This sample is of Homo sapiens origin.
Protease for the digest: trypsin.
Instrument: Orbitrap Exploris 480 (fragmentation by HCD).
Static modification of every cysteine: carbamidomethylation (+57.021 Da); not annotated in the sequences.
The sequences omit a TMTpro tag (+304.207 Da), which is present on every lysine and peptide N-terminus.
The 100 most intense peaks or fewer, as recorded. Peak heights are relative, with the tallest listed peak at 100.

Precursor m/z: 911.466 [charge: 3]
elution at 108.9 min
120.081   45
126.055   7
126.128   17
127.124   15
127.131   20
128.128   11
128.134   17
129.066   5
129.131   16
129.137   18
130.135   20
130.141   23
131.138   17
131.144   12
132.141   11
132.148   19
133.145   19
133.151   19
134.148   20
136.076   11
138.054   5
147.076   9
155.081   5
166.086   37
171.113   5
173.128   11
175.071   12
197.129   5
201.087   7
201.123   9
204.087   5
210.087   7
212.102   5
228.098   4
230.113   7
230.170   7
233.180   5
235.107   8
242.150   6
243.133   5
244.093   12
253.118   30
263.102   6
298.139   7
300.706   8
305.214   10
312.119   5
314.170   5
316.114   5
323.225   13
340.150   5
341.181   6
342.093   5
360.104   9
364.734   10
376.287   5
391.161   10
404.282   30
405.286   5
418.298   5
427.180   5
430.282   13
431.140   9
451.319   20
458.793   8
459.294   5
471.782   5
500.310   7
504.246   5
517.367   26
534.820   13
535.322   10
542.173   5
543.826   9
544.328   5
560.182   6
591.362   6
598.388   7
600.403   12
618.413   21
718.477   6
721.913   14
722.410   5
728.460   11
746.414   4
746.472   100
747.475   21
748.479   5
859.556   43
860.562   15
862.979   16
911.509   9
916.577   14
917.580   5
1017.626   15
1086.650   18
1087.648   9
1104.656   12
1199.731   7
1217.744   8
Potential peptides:
  VLTQIGTSIQDFIEAEDDLSSF: secure
Mods: only the fixed ones | Elemental formula: C115[13C]7H191N25[15N]2O43 | Cleavages seen: 12 of 21 | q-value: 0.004 | Source protein: Periostin (POSTN, Q15063) | Residues: 229-250 | Protein's organism: Homo sapiens | Order taken from the database: Q10-L19
Explained peaks:
746.472: b4
120.081: imm F
859.556: b5
166.086: y1
404.282: b1
253.118: y2
517.367: b2
130.141: tag reporter
618.413: b3
747.475: b4 M+1
127.131: tag reporter
134.148: tag reporter
130.135: tag reporter
132.148: tag reporter
133.151: tag reporter
133.145: tag reporter
1086.650: b8-H2O
129.137: tag reporter
128.134: tag reporter
131.138: tag reporter
126.128: tag reporter
129.131: tag reporter
1017.626: b7
860.562: b5 M+1
127.124: tag reporter
916.577: b6
131.144: tag reporter
600.403: b3-H2O
244.093: internal-QD
1104.656: b8
175.071: internal-SS
132.141: tag reporter
173.128: internal-SI-CO
728.460: b4-H2O
128.128: tag reporter
305.214: whole tag
391.161: internal-QDF
201.123: internal-SI
147.076: internal-SS-CO
360.104: internal-EDD
1087.648: b8-H2O M+1
431.140: internal-AEDD
235.107: y2-H2O
1217.744: b9
230.113: internal-TQ
201.087: internal-EA
1199.731: b9-H2O
242.150: internal-QI
718.477: a4
263.102: internal-DF
342.093: internal-EDD-H2O
340.150: y3
316.114: internal-AED
243.133: internal-IE
748.479: b4 M+2
917.580: b6 M+1
504.246: internal-IQDF
314.170: internal-IEA
212.102: internal-TQ-H2O
376.287: a1
171.113: internal-IG
405.286: b1 M+1